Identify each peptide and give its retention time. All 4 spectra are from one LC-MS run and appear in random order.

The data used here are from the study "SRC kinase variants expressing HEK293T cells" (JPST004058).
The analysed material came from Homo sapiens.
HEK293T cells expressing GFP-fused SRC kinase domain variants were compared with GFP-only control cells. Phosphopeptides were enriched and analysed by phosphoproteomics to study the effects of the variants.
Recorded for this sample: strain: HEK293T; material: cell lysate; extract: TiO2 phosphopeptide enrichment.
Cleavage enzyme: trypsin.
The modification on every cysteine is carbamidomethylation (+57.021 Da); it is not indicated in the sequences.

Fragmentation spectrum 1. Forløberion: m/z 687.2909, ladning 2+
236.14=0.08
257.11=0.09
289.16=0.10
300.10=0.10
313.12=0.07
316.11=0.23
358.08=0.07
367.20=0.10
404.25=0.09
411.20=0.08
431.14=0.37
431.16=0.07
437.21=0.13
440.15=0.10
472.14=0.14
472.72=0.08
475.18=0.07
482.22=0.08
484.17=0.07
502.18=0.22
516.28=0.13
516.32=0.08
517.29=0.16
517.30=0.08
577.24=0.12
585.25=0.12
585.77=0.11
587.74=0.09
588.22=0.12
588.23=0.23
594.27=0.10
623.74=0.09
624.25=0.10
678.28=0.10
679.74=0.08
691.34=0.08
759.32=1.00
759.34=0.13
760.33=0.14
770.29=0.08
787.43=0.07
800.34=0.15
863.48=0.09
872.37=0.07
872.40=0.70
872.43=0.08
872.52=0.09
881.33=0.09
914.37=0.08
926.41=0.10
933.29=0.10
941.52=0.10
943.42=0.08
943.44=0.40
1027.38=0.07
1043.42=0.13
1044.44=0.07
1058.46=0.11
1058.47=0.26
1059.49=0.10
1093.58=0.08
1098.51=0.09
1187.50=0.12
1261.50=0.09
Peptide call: DAEDALY[Phospho]NLNR, 99%
Peak annotations: 289.16: y2; 516.28: y4; 759.32: y5; 872.40: y6; 943.44: y7; 1058.47: y8; 1187.50: y9; 316.11: b3; 431.14: b4; 502.18: b5; 926.41: y7-NH3; 585.25: y9-H2O^2+; 484.17: b5-H2O; 678.28: parent-H2O^2+
Elution time: 30.6 minutes

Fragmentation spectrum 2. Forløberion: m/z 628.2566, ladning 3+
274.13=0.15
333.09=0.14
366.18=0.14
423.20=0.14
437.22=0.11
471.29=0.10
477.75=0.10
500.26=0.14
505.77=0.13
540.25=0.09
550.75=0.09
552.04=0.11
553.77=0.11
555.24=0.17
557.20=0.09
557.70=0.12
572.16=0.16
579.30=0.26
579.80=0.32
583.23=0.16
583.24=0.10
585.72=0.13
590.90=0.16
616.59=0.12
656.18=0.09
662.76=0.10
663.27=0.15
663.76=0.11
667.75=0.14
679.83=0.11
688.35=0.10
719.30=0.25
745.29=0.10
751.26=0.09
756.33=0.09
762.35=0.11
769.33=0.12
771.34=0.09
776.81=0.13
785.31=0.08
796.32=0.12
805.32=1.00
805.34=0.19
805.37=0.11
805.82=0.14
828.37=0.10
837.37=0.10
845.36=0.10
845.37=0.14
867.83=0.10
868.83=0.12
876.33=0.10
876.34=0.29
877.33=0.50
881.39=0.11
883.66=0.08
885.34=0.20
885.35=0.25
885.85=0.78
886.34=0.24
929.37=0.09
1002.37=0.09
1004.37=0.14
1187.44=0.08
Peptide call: ICGDIHGQY[Phospho]Y[Phospho]DLLR, 99%
Peak annotations: 1002.37: y6; 1187.44: y8; 662.76: y9^2+; 719.30: y10^2+; 776.81: y11^2+; 805.32: y12^2+; 885.34: y13^2+; 881.39: b8; 557.20: y7-NH3^2+; 585.72: y8-NH3^2+; 796.32: y12-H2O^2+; 876.34: y13-H2O^2+; 423.20: internal-GDIH; 557.70: y7-NH3^2+ 13C; 663.27: y9^2+ 13C
Elution time: 34.1 minutes

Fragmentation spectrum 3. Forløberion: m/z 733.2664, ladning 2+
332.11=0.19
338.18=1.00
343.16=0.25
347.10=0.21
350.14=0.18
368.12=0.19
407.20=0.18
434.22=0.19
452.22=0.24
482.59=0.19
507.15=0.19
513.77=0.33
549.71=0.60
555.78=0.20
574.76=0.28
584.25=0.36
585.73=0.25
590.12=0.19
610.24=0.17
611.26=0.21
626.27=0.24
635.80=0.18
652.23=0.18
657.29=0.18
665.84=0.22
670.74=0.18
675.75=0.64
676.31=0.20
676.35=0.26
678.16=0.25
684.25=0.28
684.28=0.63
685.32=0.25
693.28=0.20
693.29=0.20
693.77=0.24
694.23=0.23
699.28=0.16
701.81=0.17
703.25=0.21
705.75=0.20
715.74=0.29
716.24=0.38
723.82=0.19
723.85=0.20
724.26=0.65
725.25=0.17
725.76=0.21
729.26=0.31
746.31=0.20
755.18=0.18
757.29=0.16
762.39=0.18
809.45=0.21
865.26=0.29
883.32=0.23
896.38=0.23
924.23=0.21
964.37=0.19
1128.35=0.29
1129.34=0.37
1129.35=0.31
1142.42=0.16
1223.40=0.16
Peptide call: DHDY[Phospho]RDMDYR, 99%
Peak annotations: 338.18: y2; 584.25: y4; 699.28: y5; 350.14: y5^2+; 549.71: y7^2+; 675.75: y9^2+; 368.12: b3; 1128.35: b8; 865.26: b6-NH3; 684.28: parent-H3PO4^2+; 724.26: parent-H2O^2+; 652.23: internal-HDY[Phospho]R; 1129.35: b8 13C
Elution time: 15.9 minutes

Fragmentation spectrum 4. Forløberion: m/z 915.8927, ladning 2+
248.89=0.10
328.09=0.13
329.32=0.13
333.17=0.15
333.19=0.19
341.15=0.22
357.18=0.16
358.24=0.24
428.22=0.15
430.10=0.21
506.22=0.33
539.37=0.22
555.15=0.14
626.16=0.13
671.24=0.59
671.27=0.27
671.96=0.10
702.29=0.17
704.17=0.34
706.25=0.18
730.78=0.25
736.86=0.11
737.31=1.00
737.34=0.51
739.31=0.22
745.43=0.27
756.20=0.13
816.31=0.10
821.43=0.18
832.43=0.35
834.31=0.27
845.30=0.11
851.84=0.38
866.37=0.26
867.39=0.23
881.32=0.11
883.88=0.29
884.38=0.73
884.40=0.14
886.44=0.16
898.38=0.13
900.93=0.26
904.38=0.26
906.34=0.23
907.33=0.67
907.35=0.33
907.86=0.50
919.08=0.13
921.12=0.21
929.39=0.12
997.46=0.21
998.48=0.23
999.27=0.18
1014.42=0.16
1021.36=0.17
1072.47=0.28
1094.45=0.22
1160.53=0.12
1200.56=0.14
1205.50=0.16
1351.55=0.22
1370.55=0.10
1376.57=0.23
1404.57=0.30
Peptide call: LQDAY[Phospho]YIFQEM[Oxidation]ADK, 99%
Peak annotations: 333.17: y3; 737.31: y6; 884.38: y7; 997.46: y8; 1160.53: y9; 702.29: y10^2+; 357.18: b3; 428.22: b4; 671.24: b5; 834.31: b6; 1094.45: b8; 1351.55: b10; 866.37: y7-H2O; 816.31: b6-H2O; 929.39: b7-H2O; 1205.50: b9-NH3; 883.88: parent-CH4SO^2+
Elution time: 37.3 minutes